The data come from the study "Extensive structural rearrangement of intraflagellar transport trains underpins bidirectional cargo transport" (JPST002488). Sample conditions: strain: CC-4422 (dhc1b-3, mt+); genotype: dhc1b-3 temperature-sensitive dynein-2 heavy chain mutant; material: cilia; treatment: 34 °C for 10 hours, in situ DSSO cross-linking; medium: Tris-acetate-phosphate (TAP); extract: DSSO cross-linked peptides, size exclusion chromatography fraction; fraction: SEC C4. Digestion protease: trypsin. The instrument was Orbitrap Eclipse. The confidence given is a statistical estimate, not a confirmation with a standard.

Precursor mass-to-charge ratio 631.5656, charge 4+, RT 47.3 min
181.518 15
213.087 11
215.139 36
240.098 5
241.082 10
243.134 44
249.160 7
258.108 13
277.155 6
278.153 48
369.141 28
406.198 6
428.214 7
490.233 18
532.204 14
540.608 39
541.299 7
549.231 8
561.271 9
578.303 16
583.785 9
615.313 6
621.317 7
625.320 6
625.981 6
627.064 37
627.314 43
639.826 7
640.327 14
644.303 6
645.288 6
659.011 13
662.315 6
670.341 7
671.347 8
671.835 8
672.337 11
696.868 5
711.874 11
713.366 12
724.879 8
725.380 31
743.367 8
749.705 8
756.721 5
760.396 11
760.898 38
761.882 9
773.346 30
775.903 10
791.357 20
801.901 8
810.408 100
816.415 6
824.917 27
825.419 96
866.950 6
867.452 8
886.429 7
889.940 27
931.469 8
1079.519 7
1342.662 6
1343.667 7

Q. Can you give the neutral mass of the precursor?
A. The calculation (m/z − 1.00728) × 4 returns 2522.233 Da.

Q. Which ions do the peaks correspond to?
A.
| m/z | ion |
|---|---|
| 278.153 | y2 |
| 490.233 | y4 |
| 561.271 | y5 |
| 1079.519 | y9 |
| 761.882 | y13++ |
| 810.408 | y14++ |
| 540.608 | y14+++ |
| 866.950 | y15++ |
| 578.303 | y15+++ |
| 931.469 | y16++ |
| 621.317 | y16+++ |
| 659.011 | y17+++ |
| 713.366 | y18+++ |
| 258.108 | b2 |
| 549.231 | b4 |
| 662.315 | b5 |
| 791.357 | b6 |
| 672.337 | y6-NH3 |
| 801.901 | y14-NH3++ |
| 240.098 | b2-H2O |
| 241.082 | b2-NH3 |
| 369.141 | b3-NH3 |
| 532.204 | b4-NH3 |
| 644.303 | b5-H2O |
| 645.288 | b5-NH3 |
| 773.346 | b6-H2O |
| 886.429 | b7-H2O |
| 627.064 | precursor-H2O++++ |
| 627.314 | precursor-NH3++++ |
| 213.087 | int PD |
| 215.139 | int LE-CO |
| 243.134 | int LE |
| 249.160 | int YL-CO |
| 277.155 | int YL |
| 406.198 | int YLE |
| 428.214 | int PSDK |
| 541.299 | int PSDKI |
| 670.341 | int PSDKIE |
| 867.452 | y15++ isotope |

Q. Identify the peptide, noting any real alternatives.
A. QEQYLEIPSDKIEFNKAPDMK
Probability: 0.99

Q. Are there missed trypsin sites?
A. 2 altogether: after K11 and K16.

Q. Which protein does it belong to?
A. phosphoglycerate mutase (2,3-diphosphoglycerate-independent) (CHLRE_06g272050v5, A8HVU5), residues 452 to 472; it is shared, with other genes numbering 1.